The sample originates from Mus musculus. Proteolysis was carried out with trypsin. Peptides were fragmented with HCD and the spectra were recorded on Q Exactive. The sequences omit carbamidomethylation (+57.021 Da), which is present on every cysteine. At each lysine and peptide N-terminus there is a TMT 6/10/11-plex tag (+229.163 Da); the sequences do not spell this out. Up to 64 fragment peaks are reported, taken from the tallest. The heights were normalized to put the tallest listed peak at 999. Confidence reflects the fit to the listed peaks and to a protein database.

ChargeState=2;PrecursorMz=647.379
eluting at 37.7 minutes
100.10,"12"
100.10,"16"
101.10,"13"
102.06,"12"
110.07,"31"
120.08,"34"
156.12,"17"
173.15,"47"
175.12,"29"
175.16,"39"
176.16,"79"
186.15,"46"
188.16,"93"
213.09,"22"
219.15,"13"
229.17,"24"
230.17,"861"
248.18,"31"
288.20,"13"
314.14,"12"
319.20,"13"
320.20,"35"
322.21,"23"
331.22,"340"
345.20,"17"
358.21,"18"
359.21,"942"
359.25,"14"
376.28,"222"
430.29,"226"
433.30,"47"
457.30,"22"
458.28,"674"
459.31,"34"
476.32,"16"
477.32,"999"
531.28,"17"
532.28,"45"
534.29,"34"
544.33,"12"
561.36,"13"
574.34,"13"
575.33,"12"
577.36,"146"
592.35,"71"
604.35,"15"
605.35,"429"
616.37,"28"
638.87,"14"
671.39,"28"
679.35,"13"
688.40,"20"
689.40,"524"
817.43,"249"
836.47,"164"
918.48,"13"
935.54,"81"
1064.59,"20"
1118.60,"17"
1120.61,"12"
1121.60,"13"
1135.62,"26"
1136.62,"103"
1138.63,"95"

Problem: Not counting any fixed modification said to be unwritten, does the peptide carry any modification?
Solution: No.

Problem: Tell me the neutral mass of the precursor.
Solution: 1292.743 Da [(m/z − 1.00728) × 2].

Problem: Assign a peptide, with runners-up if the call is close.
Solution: EVFPDTK
P(correct): 99%

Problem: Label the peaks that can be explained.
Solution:
376.28  y1
477.32  y2
592.35  y3
689.40  y4
345.20  y4 2+
836.47  y5
935.54  y6
359.21  b1
458.28  b2
605.35  b3
817.43  b5
918.48  b6
359.25  y1-NH3
459.31  y2-H2O
574.34  y3-H2O
575.33  y3-NH3
671.39  y4-H2O
331.22  a1
430.29  a2
577.36  a3
213.09  internal-PD
314.14  internal-PDT
102.06  imm E
120.08  imm F
230.17  cleaved tag